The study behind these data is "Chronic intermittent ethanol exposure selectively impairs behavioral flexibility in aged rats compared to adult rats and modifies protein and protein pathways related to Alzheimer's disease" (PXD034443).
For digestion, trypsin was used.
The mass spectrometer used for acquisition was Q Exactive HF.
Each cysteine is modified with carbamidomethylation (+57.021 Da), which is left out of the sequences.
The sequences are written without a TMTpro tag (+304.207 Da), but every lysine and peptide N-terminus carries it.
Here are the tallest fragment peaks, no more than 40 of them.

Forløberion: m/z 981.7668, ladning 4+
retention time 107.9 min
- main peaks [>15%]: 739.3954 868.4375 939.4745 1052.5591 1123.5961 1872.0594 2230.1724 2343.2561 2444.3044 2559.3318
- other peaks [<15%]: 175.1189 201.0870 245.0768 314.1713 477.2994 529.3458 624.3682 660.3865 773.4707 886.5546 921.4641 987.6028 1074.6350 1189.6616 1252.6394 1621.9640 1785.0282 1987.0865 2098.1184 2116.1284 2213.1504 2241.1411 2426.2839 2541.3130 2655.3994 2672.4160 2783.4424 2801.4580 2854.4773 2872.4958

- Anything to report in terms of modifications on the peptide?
  Negative.

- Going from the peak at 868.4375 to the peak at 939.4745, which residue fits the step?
  Spacing 71.0370 -> alanine (A), residue mass 71.0371.

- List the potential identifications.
  TAFDEAIAELDTLNEDSYKDSTLIMQLLR
Match confidence: 0.99

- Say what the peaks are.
  175.1189: y1; 201.0870: int. EA; 245.0768: int. DE; 314.1713: int. EAI; 477.2994: b2; 529.3458: y4; 624.3682: b3; 660.3865: y5; 739.3954: b4; 773.4707: y6; 868.4375: b5; 886.5546: y7; 921.4641: b6-H2O; 939.4745: b6; 987.6028: y8; 1052.5591: b7; 1074.6350: y9; 1123.5961: b8; 1189.6616: y10; 1252.6394: b9; 1621.9640: y11; 1785.0282: y12; 1872.0594: y13; 1987.0865: y14; 2098.1184: y15-H2O; 2116.1284: y15; 2213.1504: y16-NH3; 2230.1724: y16; 2343.2561: y17; 2426.2839: y18-H2O; 2444.3044: y18; 2541.3130: y19-H2O; 2559.3318: y19; 2655.3994: y20-NH3; 2672.4160: y20; 2783.4424: y21-H2O; 2801.4580: y21; 2854.4773: y22-H2O; 2872.4958: y22

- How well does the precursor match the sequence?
  The calculated m/z equals 981.7666; accordingly, the error equals +0.3 ppm.

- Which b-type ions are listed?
  b2, b3, b4, b5, b6, b7, b8 and b9.